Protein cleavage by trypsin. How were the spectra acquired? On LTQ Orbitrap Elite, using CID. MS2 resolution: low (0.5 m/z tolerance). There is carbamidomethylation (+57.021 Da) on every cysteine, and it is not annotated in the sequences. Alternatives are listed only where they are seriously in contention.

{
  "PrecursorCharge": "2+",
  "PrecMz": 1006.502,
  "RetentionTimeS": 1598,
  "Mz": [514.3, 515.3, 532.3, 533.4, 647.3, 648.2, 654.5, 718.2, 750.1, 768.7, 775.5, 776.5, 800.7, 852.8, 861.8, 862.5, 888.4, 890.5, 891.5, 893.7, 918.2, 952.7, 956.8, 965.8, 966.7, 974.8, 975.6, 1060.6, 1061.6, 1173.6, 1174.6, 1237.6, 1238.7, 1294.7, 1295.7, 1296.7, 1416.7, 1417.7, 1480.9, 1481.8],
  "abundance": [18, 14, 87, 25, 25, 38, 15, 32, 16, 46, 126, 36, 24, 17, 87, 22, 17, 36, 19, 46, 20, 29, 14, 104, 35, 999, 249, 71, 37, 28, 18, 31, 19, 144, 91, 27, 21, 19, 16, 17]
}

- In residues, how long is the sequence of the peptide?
  17 residues.

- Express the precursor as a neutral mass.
  The calculation (m/z − 1.00728) × 2 returns 2010.989 Da.

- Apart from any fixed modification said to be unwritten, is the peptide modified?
  Yes, it bears oxidation on M6.

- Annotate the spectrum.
  532.3 -> y(4), 647.3 -> y(5) +D, 775.5 -> y(6) +K, 890.5 -> y(7) +D, 1060.6 -> y(9) +GL, 1294.7 -> y(11) +PH, 800.7 -> y(14) 2+ +TGM(+15.99), 893.7 -> y(15) 2+ +W, 952.7 -> b(8), 1237.6 -> b(11) +GLD, 533.4 -> y(4) iso1, 776.5 -> y(6) iso1, 891.5 -> y(7) iso1, 1061.6 -> y(9) iso1, 1238.7 -> b(11) iso1, 1295.7 -> y(11) iso1

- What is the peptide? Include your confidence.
  #1 ILWTGM(+15.99)PHGLDKDQTQR, probability 99%

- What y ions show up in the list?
  y4, y5, y6, y7, y9, y11, y14 and y15.

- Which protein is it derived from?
  Lipoprotein (MXAN_2710, Q1D8U6, Myxococcus xanthus), residues 390 to 406.

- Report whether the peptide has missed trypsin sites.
  The chain stayed uncut after K12, which makes 1.

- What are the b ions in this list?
  b8 and b11.